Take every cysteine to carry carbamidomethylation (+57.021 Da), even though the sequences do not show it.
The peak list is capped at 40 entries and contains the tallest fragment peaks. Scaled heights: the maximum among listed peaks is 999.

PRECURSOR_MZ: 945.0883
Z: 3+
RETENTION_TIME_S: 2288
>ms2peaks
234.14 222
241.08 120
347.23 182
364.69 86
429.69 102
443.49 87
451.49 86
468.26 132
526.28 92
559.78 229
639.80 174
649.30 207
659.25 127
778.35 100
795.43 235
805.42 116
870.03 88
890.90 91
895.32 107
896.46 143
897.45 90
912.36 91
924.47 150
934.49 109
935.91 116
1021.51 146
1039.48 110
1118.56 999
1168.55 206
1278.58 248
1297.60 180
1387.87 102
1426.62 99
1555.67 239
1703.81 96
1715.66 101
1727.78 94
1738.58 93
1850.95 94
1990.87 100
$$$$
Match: RPLEDAIEDEEEECPSEETDIISK
Match probability: 0.99
Elemental formula: C116H185N29O51S | Error: -2.3 ppm | Bonds covered: 12 of 23 | Neutral mass: 2832.243 Da | Order taken from the database: R1-I7, D9-E10, E18-I21, S23-K24
Ions assigned: 234.14 = y2; 347.23 = y3; 559.78 = y10²⁺; 639.80 = y11²⁺; 649.30 = b11²⁺; 659.25 = internal PSEETD; 778.35 = b13²⁺; 795.43 = b7; 805.42 = y7; 924.47 = b8; 934.49 = y8; 1021.51 = y9; 1118.56 = y10; 1168.55 = b10; 1278.58 = y11; 1297.60 = b11; 1426.62 = b12; 1555.67 = b13

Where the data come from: Experimental condition: run type: standard. Fragmentation used: HCD. Material: synthetic peptides.